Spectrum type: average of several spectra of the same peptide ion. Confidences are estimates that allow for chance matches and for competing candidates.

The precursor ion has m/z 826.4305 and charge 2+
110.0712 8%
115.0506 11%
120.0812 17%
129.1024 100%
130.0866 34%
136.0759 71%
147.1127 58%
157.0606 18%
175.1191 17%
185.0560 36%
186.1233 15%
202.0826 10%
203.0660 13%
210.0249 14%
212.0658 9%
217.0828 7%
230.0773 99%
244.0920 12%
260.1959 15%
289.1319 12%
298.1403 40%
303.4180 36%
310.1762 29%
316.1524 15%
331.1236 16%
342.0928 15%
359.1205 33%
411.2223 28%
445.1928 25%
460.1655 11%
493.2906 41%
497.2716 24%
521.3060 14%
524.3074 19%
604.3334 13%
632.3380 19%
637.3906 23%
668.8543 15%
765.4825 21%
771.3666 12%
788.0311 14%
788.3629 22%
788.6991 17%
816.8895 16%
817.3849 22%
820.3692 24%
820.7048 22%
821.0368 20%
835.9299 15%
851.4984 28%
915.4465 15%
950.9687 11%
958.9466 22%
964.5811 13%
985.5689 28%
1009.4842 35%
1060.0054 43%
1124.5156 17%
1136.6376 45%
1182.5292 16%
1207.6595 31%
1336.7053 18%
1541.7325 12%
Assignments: 147.1127 y1 +K, 260.1959 y2 +L, 851.4984 y7, 964.5811 y8 +I, 1136.6376 y10 +GD, 1207.6595 y11 +A, 604.3334 y11 2+, 1336.7053 y12 +E, 668.8543 y12 2+, 203.0660 b2 +DS, 316.1524 b3 +I, 445.1928 b4 +E, 129.1024 y1-H2O, 130.0866 y1-NH3, 185.0560 b2-H2O, 298.1403 b3-H2O, 244.0920 int. AGD, 136.0759 immonium Y
ID: DSIEAGDISYKNVLK [high]
PTMs: none
Elemental formula: C72H118N18O26
Calculated monoisotopic mass: 1650.8465 Da
Cleavages seen: 8 of 14
Source protein: Protein UshA (ushA, P07024)
Residues: 411-425
Taxon: Escherichia coli
Order taken from the database: D1-S2, G6-D7, S9-V13

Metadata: In terms of species, the sample is from Escherichia coli. Dissociation method: HCD.